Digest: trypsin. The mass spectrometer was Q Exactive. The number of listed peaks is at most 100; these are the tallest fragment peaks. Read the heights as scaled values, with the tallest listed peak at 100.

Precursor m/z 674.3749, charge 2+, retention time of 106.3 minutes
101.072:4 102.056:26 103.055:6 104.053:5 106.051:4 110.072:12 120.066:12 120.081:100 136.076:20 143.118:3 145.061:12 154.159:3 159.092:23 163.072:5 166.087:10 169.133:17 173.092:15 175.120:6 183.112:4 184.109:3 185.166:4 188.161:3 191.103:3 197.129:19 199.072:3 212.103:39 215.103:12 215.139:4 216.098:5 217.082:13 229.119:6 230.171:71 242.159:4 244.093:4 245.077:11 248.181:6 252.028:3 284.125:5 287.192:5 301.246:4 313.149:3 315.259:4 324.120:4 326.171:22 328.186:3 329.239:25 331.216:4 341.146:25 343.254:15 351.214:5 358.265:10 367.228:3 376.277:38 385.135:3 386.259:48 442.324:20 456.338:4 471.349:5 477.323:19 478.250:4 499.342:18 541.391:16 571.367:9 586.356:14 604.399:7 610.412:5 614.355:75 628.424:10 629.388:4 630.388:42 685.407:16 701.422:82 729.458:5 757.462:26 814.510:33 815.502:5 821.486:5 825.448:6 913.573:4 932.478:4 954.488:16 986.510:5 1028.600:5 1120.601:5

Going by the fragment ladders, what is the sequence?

The precursor at m/z 674.3749 with charge 2+ has a neutral mass of 1346.735 Da.

b-ion ladder, read starting at the N-terminus, from a single proton (1.007):
b1 329.239: +328.232 = V with the terminal +229.16
b2 386.259: +57.020 = G
b3 499.342: +113.083 = L/I
b4 630.388: +131.046 = M
b5 701.422: +71.034 = A
b6 814.510: +113.088 = L/I
b7 913.573: +99.063 = V
b8 1028.600: +115.027 = D
The last b ion falls 301.13 short of MH+ minus water, which corresponds to an unread stretch

From these steps alone: [TMT6plex]-VGLMALVD[301.13 Da]. L = Leu or Ile.

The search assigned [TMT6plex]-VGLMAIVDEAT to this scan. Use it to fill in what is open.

- EAT: calculated 301.127, observed 301.13
The whole peptide comes to 1346.732 Da, against 1346.735 measured.

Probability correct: 99%
What each peak is:
  120.066 y1
  191.103 y2
  329.239 b1
  386.259 b2
  499.342 b3
  630.388 b4
  701.422 b5
  814.510 b6
  913.573 b7
  1028.600 b8
  102.056 y1-H2O
  173.092 y2-H2O
  301.246 a1
  358.265 a2
  471.349 a3
  328.186 int. IVD
  104.053 Imm-M
  230.171 whole tag